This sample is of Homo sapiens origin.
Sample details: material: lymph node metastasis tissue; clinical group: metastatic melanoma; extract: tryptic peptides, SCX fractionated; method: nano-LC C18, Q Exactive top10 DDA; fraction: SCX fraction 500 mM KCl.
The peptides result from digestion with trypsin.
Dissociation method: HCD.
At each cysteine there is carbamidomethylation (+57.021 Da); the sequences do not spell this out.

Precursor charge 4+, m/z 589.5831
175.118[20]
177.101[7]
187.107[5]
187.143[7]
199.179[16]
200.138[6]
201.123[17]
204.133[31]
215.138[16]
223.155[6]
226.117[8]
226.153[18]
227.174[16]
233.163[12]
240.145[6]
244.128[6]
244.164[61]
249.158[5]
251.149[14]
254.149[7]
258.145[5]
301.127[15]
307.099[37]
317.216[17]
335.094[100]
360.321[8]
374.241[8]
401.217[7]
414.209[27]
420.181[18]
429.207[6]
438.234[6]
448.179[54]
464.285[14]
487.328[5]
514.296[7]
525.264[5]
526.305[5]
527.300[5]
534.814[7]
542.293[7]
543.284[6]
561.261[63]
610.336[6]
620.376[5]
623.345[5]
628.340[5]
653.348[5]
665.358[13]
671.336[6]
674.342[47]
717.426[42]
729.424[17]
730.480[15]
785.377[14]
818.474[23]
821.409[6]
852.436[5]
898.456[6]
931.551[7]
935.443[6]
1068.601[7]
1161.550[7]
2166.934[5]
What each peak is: 204.133 y2 +GK, 317.216 y3 +I, 464.285 y4 +F, 620.376 y6 +GV, 717.426 y7 +P, 818.474 y8 +T, 931.551 y9 +L, 1068.601 y10 +H, 534.814 y10++, 729.424 y13++ +ILY, 244.128 b2 +DK, 429.207 b4 +NA, 542.293 b5 +L, 671.336 b6 +Q[Deamidated], 785.377 b7 +N, 898.456 b8 +I, 187.107 y2-NH3, 526.305 y10-NH3++, 226.117 b2-H2O, 525.264 b5-NH3, 514.296 a5, 254.149 int. PGV, 401.217 int. PGVF, 414.209 int. LYH
Putative peptide: DKNALQ[Deamidated]NIILYHLTPGVFIGK (highly likely); alternatively DKNALQN[Deamidated]IILYHLTPGVFIGK (less likely)
Elemental formula: C110H175N27O30
Precursor error: +1.5 ppm
Explained intensity: 29%
Bonds covered: 14 of 20
Protein match: Periostin (POSTN, Q15063)
Protein's organism: Homo sapiens